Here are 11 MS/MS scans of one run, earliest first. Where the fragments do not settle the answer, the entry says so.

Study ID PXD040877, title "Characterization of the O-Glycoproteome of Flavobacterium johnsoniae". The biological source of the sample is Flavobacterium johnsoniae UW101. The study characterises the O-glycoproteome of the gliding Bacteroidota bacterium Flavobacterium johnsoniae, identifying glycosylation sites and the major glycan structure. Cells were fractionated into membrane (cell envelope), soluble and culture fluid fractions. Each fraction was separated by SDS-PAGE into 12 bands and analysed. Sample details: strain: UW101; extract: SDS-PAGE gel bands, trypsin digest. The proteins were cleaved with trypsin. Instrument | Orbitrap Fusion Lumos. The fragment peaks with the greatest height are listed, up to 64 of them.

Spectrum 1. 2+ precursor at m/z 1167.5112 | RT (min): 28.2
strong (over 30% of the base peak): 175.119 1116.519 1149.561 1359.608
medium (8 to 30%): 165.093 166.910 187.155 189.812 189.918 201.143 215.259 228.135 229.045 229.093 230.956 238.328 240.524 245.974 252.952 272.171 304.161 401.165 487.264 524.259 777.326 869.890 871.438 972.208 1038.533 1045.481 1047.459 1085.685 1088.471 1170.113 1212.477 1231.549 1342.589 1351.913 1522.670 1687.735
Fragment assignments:
175.119,y1
272.171,y2
487.264,y4
871.438,y8
1045.481,y9
1116.519,y10
1231.549,y11
1342.589,y12-NH3
1359.608,y12
1522.670,y13
Putative IDs: {"FVNNSSYYQDAC(pam)GNNVNTPR": "40%"}
Observed mass: 2333.008 Da

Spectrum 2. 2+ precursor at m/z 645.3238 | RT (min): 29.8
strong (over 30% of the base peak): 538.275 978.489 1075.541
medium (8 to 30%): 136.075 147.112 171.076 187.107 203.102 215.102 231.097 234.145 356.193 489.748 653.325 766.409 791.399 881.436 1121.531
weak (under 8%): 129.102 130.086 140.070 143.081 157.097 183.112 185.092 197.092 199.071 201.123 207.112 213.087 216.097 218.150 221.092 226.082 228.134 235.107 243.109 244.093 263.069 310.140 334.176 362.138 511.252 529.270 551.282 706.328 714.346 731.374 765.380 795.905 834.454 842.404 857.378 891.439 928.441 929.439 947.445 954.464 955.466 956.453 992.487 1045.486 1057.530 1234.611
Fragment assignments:
129.102,y1-H2O
130.086,y1-NH3
136.075,Y immonium
147.112,y1
157.097,int. SP-CO
185.092,int. SP
187.107,a2
197.092,b2-H2O
207.112,int. AY-CO
213.087,int. PD
215.102,b2
216.097,int. QS
234.145,y2
235.107,int. AY
310.140,int. PPD
489.748,y9(2+)
529.270,y10-H2O(2+)
538.275,y10(2+)
551.282,int. PPDLGA
653.325,y6
765.380,b8
766.409,y7
881.436,y8
928.441,b9
929.439,b9 iso1
978.489,y9
1057.530,y10-H2O
1075.541,y10
Putative IDs: {"(+26)-TSPPDLGAYQSK": "65%"}
Observed mass: 1288.633 Da

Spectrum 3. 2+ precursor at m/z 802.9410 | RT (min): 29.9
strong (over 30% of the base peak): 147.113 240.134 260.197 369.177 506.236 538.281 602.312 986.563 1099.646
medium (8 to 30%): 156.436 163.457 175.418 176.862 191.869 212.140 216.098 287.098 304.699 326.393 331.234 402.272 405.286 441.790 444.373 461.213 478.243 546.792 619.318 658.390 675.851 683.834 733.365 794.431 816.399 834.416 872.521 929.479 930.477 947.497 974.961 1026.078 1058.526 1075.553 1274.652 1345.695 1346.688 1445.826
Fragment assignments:
147.113,y1
212.140,a2
216.098,int. NT
240.134,b2
260.197,y2
331.234,y3
369.177,b3
402.272,y4
478.243,a4
506.236,b4
538.281,b9(2+)
602.312,b10(2+)
619.318,b5
658.390,y6
733.365,b6
794.431,precursor-NH3(2+)
816.399,b7-H2O
834.416,b7
872.521,y8
929.479,b8-H2O
930.477,b8-NH3
947.497,b8
986.563,y9
1058.526,b9-NH3
1075.553,b9
1099.646,y10
1274.652,b11
1345.695,b12
1346.688,b12 iso1
Putative IDs: {"(+26)-VNEHLNTLQQAAIK": "85%"}
Modifications: an acetaldehyde adduct on the N-terminus | Organism: Flavobacterium johnsoniae | Observed mass: 1603.867 Da

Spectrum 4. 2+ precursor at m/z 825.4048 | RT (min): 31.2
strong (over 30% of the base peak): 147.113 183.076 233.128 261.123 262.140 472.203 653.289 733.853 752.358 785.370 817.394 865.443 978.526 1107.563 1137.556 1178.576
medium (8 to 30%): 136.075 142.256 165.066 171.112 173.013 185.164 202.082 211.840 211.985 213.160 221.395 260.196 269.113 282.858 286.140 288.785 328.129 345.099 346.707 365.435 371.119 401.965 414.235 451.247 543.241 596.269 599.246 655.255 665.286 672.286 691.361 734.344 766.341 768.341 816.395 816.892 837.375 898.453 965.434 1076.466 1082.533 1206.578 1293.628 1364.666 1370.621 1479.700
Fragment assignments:
136.075,Y immonium
147.113,y1
171.112,b1
185.164,int. IV-CO
213.160,int. IV
262.140,y2
269.113,b2-NH3
286.140,b2
472.203,b4
543.241,b5
596.269,y5
653.289,y6
655.255,b6-NH3
672.286,b6
734.344,y7-H2O
752.358,y7
768.341,b7-NH3
785.370,b7
816.395,precursor-H2O(2+)
816.892,precursor-NH3(2+)
865.443,y8
898.453,b8
978.526,y9
1107.563,y10
1293.628,y12
1364.666,y13
1479.700,y14
Putative IDs: {"(ac)-KDADAEIIVGGNYDK": "90%"}
Modifications: acetylation on the N-terminus | Organism: Flavobacterium johnsoniae | Observed mass: 1648.795 Da

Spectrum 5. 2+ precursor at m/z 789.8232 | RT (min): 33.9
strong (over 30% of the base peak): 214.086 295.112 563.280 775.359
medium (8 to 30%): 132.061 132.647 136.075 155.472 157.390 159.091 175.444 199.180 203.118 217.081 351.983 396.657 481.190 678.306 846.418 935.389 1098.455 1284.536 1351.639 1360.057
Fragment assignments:
136.075,Y immonium
159.091,W immonium
295.112,b2
481.190,b3
563.280,y6
678.306,y7
775.359,y8
935.389,y9
1098.455,y10
1284.536,y11
Putative IDs: {"FM(ox)WYC(cam)PN(deam)GSNSAK": "98%"}
Modifications: oxidation on M2, carbamidomethylation on C5 and deamidation on N7 | Organism: Flavobacterium johnsoniae | Observed mass: 1577.632 Da

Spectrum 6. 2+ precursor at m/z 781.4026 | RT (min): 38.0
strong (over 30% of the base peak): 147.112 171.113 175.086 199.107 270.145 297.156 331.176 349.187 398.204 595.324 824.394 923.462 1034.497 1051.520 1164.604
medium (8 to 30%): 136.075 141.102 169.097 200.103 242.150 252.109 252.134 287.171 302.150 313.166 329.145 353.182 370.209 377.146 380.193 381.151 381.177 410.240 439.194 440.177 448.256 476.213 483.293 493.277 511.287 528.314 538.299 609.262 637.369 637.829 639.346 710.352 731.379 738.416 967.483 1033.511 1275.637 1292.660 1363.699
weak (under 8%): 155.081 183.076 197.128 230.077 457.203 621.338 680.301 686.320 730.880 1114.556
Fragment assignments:
141.102,int. PA-CO
147.112,y1
169.097,int. PA
171.113,a2
199.107,b2
200.103,int. AQ
230.077,int. ND
242.150,a3
252.134,b3-H2O
270.145,b3
297.156,int. PAQ
302.150,int. VW(ox)
329.145,int. VND
331.176,y2-H2O
349.187,y2
370.209,a4
377.146,int. NDF
380.193,b4-H2O
381.177,b4-NH3
398.204,b4
410.240,int. PAQL
448.256,y3
457.203,int. QVND
476.213,int. VNDF
483.293,a5
493.277,b5-H2O
511.287,b5
538.299,int. PAQLQ
595.324,y4
621.338,b6-H2O
637.369,int. PAQLQV
637.829,y10-H2O(2+)
639.346,b6
710.352,y5
730.880,y12(2+)
731.379,y12(2+) iso1
738.416,b7
824.394,y6
923.462,y7
967.483,b9
1033.511,y8-H2O
1034.497,y8-NH3
1051.520,y8
1114.556,b10
1164.604,y9
1275.637,y10-NH3
1292.660,y10
1363.699,y11
Putative IDs: {"TPAQLQVNDFVW(ox)K": "90%"}
Modifications: oxidation on W12 | Organism: Flavobacterium johnsoniae | Observed mass: 1560.791 Da

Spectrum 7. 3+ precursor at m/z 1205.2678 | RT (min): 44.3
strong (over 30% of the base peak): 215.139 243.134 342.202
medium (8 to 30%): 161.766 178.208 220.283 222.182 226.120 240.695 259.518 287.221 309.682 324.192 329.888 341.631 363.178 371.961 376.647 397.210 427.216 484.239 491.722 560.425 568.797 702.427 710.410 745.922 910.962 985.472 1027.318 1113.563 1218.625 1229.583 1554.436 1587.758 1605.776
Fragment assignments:
215.139,a2
226.120,int. PQ
243.134,b2
324.192,b3-H2O
342.202,b3
363.178,int. PQH
397.210,y3
484.239,y4
702.427,int. PQHILI
710.410,y6
985.472,y8
1113.563,y9
1587.758,y13-NH3
Putative IDs: {"ELVVTTDEQYPQHILIEFTQDKC(cam)DLLSSYK with an M+1 precursor": "55%"}
Observed mass: 3612.782 Da (M+1 peak)

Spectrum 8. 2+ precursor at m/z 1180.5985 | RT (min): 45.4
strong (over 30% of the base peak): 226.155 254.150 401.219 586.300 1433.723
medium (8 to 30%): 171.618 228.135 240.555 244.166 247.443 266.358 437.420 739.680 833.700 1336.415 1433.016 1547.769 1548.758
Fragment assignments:
226.155,a2
228.135,int. QV
244.166,y2
254.150,b2
401.219,b3
586.300,b5
1433.723,y13
1547.769,y14
Putative IDs: {"(+26)-NLFNAQVNPTFNLQTASETPK": "40%"}
Observed mass: 2359.182 Da

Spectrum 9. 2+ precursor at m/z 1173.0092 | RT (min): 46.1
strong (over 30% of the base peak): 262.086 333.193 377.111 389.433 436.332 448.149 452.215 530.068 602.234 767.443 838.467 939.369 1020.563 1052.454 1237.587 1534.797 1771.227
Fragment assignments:
262.086,b2
333.193,y2
377.111,b3
448.149,b4
939.369,y7
1052.454,y8
Putative IDs: {"M(ox)NDAFDGNNLALLNDDMMWK with an M+1 precursor": "90%"}
Modifications: oxidation on M1 | Organism: Flavobacterium johnsoniae | Observed mass: 2344.004 Da (M+1 peak)

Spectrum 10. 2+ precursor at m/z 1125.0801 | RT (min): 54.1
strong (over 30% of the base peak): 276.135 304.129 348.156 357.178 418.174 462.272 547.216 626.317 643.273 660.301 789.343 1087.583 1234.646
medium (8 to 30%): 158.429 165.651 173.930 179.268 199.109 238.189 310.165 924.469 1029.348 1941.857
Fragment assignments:
276.135,a2
304.129,b2
357.178,int. NEL
418.174,b3
462.272,y4
547.216,b4
626.317,int. PQSAIE
643.273,b5-NH3
660.301,b5
789.343,b6
1087.583,y10
1234.646,y11
Putative IDs: {"(+26)-NYNELEIIFPQSAIEPAFK": "40%"}
Observed mass: 2248.146 Da

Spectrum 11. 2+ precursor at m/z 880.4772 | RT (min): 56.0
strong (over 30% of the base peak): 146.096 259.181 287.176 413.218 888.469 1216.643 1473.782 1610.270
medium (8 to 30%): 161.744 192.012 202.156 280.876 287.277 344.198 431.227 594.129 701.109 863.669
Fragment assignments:
259.181,a2
287.176,b2
344.198,b3
413.218,b4-H2O
431.227,b4
888.469,y8
1216.643,y11
1473.782,y14
Putative IDs: {"(+26)-LFGSITNIDIAEALEK": "35%"}
Observed mass: 1758.940 Da